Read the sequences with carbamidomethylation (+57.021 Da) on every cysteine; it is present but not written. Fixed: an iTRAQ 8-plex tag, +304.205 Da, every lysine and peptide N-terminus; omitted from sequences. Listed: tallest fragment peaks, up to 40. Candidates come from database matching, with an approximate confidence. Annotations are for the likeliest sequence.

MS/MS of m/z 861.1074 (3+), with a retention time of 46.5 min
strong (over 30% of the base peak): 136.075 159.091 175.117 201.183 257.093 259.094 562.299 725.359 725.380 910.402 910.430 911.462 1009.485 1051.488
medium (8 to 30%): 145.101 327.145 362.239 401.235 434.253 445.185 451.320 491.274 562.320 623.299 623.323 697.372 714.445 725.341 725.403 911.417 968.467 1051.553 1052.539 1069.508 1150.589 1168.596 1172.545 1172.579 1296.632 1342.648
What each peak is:
ion	m/z
immonium Y	136.075
immonium W	159.091
y1	175.117
b1	434.253
b2	491.274
b3	562.320
y5	623.323
b4	725.380
y8	910.430
b5	911.462
b6	968.467
y9	1009.485
b7-H2O	1051.488
b7	1069.508
b8-H2O	1150.589
b8	1168.596
y10	1172.545
b10	1296.632
y12	1342.648
Best match: EGAYWGTVAGLYVGTEYGVER [99%]
Elemental formula: C111[13C]7H173N28[15N]O36; Mass error: +7.8 ppm; Intensity explained: 52%; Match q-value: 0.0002

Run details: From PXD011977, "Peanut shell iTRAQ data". The origin of the sample is Arachis hypogaea. Sample details: run type: fraction series; material: shell; extract: high-pH reversed-phase peptide fraction; itraq channels: mixed treatment conditions. Digested with trypsin. Which instrument? TripleTOF 5600.